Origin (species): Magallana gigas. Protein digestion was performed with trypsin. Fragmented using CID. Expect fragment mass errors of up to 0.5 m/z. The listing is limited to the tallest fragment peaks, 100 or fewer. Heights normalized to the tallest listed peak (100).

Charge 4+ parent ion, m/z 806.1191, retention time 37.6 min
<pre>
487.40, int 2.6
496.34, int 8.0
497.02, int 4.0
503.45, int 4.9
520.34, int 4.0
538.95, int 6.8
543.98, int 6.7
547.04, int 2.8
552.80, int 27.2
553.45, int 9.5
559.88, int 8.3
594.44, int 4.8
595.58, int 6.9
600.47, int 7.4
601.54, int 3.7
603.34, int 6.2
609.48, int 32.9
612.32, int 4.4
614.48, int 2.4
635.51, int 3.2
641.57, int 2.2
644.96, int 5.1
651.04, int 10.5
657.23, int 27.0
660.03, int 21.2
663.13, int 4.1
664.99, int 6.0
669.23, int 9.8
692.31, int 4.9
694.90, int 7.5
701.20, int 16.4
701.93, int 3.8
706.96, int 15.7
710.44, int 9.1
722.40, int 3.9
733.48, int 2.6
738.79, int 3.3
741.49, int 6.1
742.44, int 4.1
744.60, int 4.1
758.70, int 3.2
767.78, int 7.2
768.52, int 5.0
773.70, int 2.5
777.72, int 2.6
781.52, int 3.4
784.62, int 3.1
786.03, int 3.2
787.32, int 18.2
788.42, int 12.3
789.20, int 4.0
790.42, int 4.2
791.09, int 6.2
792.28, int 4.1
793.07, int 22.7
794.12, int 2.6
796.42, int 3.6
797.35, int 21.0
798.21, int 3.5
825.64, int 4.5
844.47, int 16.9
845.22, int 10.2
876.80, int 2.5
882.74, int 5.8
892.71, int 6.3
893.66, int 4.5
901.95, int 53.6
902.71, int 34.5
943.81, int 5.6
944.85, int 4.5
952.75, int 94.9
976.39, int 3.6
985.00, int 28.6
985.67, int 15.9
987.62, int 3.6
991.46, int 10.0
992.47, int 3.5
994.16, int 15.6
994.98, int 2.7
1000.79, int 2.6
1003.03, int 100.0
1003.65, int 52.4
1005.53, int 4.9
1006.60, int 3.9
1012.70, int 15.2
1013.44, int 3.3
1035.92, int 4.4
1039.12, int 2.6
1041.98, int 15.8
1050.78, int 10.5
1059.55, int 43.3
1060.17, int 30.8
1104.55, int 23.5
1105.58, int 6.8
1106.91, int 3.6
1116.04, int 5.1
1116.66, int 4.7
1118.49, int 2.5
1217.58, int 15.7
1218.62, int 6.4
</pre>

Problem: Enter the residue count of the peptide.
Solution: The peptide has 30 residues.

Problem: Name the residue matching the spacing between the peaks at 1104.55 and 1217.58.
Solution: The match is leucine or isoleucine (L/I): gap 113.03, residue mass 113.08.

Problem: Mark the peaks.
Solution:
612.32 → y6
901.95 → y17++
952.75 → y18++ +T
1003.03 → y19++ +T
669.23 → y19+++
1059.55 → y20++ +I
706.96 → y20+++
1012.70 → y28+++
733.48 → b7
991.46 → b9 +EE
1104.55 → b10 +I
552.80 → b10++
1217.58 → b11 +I
609.48 → b11++
660.03 → b12++ +T
710.44 → b13++ +T
787.32 → y15++ or y22+++
844.47 → y16++ or b8-H2O
992.47 → b9 13C
1105.58 → b10 13C
1218.62 → b11 13C

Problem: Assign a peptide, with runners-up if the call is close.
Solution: VSGM[Oxidation]SVREEIITTDDEDTSNNNSVSGSHPK
Est. probability: 99%
Close rivals: none

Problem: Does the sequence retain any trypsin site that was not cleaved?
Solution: Count: 1. Location: after R7.

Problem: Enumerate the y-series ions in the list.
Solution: y6, y17, y18, y19, y20 and y28.

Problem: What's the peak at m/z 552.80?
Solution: The peak at m/z 552.80 is assigned to b10++, which represents the first 10 residues (VSGMSVREEI), charge 2+.

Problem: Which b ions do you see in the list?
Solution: b7, b9, b10, b11, b12 and b13.